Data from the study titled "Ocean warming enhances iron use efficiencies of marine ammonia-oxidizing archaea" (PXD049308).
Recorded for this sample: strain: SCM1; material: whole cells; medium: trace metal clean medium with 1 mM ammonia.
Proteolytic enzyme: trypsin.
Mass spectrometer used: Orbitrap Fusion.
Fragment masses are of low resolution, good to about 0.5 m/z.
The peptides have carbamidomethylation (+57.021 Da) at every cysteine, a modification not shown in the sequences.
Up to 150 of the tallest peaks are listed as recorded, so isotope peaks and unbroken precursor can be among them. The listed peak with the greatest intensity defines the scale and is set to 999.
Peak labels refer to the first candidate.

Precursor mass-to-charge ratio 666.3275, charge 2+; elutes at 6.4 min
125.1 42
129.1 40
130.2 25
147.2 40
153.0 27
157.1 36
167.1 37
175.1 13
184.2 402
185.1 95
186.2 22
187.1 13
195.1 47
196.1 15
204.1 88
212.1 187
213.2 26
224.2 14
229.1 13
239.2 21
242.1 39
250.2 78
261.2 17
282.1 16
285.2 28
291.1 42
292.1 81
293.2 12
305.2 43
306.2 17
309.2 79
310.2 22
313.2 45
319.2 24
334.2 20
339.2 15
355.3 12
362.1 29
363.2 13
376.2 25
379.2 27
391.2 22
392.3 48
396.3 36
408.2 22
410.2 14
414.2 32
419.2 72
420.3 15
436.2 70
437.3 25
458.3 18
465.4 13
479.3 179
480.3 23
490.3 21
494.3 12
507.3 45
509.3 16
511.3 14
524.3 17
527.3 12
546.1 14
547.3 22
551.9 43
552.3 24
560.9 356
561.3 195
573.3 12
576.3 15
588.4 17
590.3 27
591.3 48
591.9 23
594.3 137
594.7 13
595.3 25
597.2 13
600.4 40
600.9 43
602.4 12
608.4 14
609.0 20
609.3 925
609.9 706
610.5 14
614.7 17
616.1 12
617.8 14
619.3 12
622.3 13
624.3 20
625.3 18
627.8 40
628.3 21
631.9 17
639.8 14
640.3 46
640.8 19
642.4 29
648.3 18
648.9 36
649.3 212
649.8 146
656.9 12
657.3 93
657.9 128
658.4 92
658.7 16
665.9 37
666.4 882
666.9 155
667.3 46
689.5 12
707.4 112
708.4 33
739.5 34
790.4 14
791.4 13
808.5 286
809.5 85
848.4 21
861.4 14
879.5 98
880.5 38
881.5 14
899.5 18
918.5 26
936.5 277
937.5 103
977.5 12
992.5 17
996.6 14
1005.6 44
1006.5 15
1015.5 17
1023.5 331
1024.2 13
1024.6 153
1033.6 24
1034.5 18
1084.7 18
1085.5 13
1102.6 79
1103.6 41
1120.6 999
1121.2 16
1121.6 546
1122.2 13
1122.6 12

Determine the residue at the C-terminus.
Residue: lysine (K).

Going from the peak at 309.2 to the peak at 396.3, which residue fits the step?
The gap comes to 87.1. The residue that fits is serine (S), residue mass 87.0.

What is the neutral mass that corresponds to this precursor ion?
1330.640 Da [(m/z − 1.00728) × 2].

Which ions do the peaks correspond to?
- y(12), 1120.6
- y(13)++, 609.3
- a(2), 184.2
- y(12)++, 560.9
- y(11), 1023.5
- y(8), 808.5
- y(10), 936.5
- b(2), 212.1
- y(5), 479.3
- y(6), 594.3
- y(7), 707.4
- y(10) M+1, 937.5
- y(9), 879.5
- precursor-H2O++, 657.3
- y(2), 204.1
- y(8) M+1, 809.5
- b(3)-NH3, 292.1
- y(12)-H2O, 1102.6
- b(3), 309.2
- b(5)-NH3, 436.2
- y(4), 392.3
- b(2)-NH3, 195.1
- b(6)-NH3, 507.3
- y(11)-H2O, 1005.6
- y(3), 305.2
- b(3)-H2O, 291.1
- y(1), 147.2
- y(1)-H2O, 129.1
- y(9) M+1, 880.5
- b(4), 396.3
- y(7) M+1, 708.4
- b(4)-NH3, 379.2
- y(10)-H2O, 918.5
- b(5)-NH3 M+1, 437.3
- y(5) M+1, 480.3

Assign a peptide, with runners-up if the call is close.
- NPPSGATIDSSTGK: confident

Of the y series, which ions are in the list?
y1, y2, y3, y4, y5, y6, y7, y8, y9, y10, y11, y12 and y13.

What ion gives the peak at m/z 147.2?
The ion at m/z 147.2 is y(1), corresponding to the last residue (K), charge 1+.

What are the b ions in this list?
b2, b3 and b4.

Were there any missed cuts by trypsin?
Count: 0.